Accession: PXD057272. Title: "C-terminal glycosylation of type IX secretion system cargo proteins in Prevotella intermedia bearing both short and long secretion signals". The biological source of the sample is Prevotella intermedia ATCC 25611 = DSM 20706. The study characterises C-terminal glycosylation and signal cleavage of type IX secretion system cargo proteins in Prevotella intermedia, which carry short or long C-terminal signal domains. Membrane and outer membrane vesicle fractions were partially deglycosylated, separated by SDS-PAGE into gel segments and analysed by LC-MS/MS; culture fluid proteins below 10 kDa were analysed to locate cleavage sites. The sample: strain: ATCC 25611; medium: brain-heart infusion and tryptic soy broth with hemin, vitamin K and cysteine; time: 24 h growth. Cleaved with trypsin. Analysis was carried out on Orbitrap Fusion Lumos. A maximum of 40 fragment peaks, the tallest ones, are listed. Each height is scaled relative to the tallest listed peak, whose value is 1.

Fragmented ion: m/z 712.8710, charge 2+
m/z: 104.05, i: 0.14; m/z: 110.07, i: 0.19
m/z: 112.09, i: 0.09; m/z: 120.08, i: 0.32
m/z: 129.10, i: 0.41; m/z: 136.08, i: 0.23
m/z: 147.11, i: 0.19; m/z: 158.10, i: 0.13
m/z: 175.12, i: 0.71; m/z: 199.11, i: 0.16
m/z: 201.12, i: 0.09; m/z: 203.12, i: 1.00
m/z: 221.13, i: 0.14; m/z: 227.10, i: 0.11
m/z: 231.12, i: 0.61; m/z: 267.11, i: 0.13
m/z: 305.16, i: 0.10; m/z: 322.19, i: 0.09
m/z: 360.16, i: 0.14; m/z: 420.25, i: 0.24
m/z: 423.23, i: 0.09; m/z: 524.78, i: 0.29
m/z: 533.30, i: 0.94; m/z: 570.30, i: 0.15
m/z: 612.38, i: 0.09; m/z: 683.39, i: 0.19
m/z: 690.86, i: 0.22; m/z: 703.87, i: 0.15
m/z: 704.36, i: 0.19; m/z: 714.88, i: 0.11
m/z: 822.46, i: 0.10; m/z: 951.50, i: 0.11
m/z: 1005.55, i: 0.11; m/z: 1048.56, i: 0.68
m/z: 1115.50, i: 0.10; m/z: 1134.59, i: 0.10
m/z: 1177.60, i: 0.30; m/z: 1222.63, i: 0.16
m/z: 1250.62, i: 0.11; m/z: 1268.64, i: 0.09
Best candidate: MVEPERIFTFR
ID confidence: confident
Formula: C65H101N17O17S | Matched intensity: 76% | Bonds covered: 8 of 10 | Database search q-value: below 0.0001 | Measured neutral mass: 1423.727 Da
Peak annotations: 104.05: immonium M; 112.09: immonium R-NH3; 120.08: immonium F; 175.12: y1; 199.11: int EP-CO; 203.12: a2; 227.10: int EP; 231.12: b2; 305.16: y2-NH3; 322.19: y2; 360.16: b3; 420.25: y6^2+; 423.23: y3; 524.78: y8-NH3^2+; 533.30: y8^2+; 570.30: y4; 683.39: y5; 703.87: precursor-H2O^2+; 704.36: precursor-NH3^2+; 822.46: y6-NH3; 951.50: y7-NH3; 1048.56: y8-NH3; 1177.60: y9-NH3; 1222.63: a10; 1250.62: b10